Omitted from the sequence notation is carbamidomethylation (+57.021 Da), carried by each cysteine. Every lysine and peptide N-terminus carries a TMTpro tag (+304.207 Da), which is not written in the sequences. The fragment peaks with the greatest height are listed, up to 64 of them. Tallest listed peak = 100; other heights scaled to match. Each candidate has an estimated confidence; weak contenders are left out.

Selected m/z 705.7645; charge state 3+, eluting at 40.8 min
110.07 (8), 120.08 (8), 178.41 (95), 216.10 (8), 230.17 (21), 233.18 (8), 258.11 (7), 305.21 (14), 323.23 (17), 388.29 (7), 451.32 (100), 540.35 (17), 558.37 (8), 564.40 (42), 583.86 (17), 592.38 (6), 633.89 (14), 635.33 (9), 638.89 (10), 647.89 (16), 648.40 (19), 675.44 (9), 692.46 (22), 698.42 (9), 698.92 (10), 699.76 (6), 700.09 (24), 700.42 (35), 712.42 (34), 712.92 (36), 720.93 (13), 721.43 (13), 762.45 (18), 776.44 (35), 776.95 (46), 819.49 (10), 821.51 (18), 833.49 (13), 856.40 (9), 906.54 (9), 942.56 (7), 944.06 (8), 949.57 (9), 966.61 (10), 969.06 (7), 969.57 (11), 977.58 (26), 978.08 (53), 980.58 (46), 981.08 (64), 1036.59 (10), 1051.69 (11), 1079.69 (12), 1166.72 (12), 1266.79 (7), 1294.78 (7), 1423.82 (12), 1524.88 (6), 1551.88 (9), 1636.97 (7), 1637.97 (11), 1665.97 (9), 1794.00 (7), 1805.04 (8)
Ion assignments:
mz,ion
451.32,y1
564.40,y2
692.46,y3
821.51,y4
949.57,y5
1036.59,y6
558.37,b2
966.61,b6
1079.69,b7
540.35,b7²⁺
1166.72,b8
583.86,b8²⁺
1294.78,b9
647.89,b9²⁺
1423.82,b10
712.42,b10²⁺
1551.88,b11
776.44,b11²⁺
675.44,y3-NH3
638.89,b9-H2O²⁺
1051.69,a7
1266.79,a9
699.76,p-H2O³⁺
700.09,p-NH3³⁺
305.21,intact tag
648.40,b9²⁺ iso1
700.42,p-NH3³⁺ iso1
712.92,b10²⁺ iso1
776.95,b11²⁺ iso1
Peptide: PRPPTLLSQEQIK (99%)
Chemical formula: C83[13C]14H165N21[15N]4O26
Theoretical neutral mass: 2114.2709 Da
Source protein: Eukaryotic translation initiation factor 3 subunit B (EIF3B, P55884)
Position in protein: 706-718
Order not fixed by the main ion series: P1-R2, P3-L6

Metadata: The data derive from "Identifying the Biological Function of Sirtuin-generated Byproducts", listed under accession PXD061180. The sample originates from Homo sapiens. The sample: strain: HCT116; material: cell lysate; extract: soluble fraction after 48-58 °C heat gradient; multiplexed treatments: water control, O-acetyl-ADP-ribose, ADP-ribose, nicotinamide, NAD, AMP (1 mM each). Enzymatic digestion was performed using trypsin. MS2 spectra: HCD, acquired on Orbitrap Fusion Lumos.